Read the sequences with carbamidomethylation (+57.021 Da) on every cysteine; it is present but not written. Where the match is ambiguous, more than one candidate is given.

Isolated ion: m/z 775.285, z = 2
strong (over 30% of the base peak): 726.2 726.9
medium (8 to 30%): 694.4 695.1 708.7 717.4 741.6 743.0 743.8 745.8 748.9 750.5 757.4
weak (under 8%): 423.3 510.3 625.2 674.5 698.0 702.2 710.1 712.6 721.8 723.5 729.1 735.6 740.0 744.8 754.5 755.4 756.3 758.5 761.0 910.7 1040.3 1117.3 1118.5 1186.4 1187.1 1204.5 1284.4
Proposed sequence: HKS(ph)FDDDDSTM(ox)R, probability 99%
Chemical formula: C58H89N18O28PS; Cleavages seen: 6 of 11; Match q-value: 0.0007; Order not shown by the fragments: H1-K2, F4-D5, T10-R12
What each peak is: 423.3 (y_3 +TM(ox)R) | 510.3 (y_4 +S) | 625.2 (y_5 +D) | 1117.3 (y_9) | 1284.4 (y_10 +S(ph)) | 695.1 (b_5) | 1040.3 (b_8 +DDD) | 1186.4 (y_10-H3PO4) | 726.2 (prec-H3PO4²⁺)

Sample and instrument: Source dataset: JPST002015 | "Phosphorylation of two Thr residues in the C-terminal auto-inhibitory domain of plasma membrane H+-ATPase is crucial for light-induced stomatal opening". Species sampled: Arabidopsis thaliana. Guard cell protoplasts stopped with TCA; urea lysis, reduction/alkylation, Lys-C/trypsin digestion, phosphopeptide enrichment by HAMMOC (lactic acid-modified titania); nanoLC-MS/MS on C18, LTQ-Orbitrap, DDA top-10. Experimental condition: material: guard cell protoplasts; extract: phosphopeptides (HAMMOC enrichment). The proteins underwent trypsin digestion. Data acquired on LTQ Orbitrap. The fragment scans are low resolution (about ±0.5 m/z).